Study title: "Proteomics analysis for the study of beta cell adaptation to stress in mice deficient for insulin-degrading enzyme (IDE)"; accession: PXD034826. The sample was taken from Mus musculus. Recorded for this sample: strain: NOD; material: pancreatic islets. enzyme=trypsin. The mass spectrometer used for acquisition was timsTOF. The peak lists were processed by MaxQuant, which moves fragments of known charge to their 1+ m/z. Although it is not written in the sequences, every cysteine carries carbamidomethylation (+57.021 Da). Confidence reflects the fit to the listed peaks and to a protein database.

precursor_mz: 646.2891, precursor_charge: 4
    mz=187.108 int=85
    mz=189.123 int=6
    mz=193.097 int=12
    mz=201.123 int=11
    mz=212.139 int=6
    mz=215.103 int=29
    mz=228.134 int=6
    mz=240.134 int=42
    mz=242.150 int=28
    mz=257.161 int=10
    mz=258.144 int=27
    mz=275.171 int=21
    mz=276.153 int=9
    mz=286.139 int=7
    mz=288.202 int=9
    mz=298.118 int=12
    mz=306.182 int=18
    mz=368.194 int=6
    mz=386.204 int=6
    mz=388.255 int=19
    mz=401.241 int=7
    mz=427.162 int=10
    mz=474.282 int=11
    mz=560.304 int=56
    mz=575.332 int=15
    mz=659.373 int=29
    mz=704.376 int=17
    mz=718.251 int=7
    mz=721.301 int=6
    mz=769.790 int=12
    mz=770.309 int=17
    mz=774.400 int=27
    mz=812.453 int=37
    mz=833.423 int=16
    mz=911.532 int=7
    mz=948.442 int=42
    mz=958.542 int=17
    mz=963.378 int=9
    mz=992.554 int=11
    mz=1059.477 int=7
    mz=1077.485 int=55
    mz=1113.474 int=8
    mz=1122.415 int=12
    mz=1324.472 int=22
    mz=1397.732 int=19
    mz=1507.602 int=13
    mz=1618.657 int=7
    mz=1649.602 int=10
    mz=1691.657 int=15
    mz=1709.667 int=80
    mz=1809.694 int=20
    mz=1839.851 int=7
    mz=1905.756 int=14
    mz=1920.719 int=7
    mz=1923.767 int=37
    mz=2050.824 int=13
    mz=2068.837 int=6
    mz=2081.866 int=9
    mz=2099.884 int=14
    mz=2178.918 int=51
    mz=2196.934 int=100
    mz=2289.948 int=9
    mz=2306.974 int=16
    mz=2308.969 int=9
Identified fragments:
int. DV-CO: 187.108
int. SL: 201.123
int. DV: 215.103
b(3)-H2O: 240.134
int. LQ: 242.150
y(2)-H2O: 257.161
b(3): 258.144
y(2): 275.171
int. GDL: 286.139
b(4)-H2O: 368.194
b(4): 386.204
y(3): 388.255
y(5): 560.304
y(6): 659.373
y(7): 774.400
b(14): 1507.602
y(14): 1618.657
b(16)-H2O: 1691.657
b(16): 1709.667
b(18)-H2O: 1905.756
b(18): 1923.767
y(19)-H2O: 2081.866
y(19): 2099.884
y(20)-H2O: 2178.918
y(20): 2196.934
b(22)-H2O: 2289.948
y(21)-H2O: 2306.974
Peptide: GSLQPGTSHVNEFDSDVDVGDLQK plus a calcium ion in place of two protons (+37.947 Da), site not determined 40%; other 60%
Precursor neutral mass: 2581.127 Da